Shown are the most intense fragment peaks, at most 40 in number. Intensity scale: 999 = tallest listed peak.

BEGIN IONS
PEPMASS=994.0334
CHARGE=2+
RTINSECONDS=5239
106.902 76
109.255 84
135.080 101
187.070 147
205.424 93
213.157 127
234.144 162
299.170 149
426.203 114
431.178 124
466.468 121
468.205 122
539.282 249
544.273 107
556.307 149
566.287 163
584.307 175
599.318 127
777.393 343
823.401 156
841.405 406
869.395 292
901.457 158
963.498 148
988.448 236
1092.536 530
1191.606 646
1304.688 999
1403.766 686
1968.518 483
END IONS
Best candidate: GEGQLVVLVESVTEEAISK (90%)
Elemental formula: C86H147N21O32
Monoisotopic mass: 1986.0521 Da
Mass error: +0.1 ppm
Measured neutral mass: 1986.052 Da
Stretches of unproven order: G1-E2, G3-V6, S11-V12, T13-I17, S18-K19
Identified fragments: 187.070 b2, 213.157 LV internal, 234.144 y2, 299.170 GQL internal, 431.178 TEEA internal, 468.205 b5-NH3, 556.307 a6, 566.287 b6-H2O, 584.307 b6, 777.393 y7, 963.498 y9, 1092.536 y10, 1191.606 y11, 1304.688 y12, 1403.766 y13

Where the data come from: The proteins were cleaved with trypsin.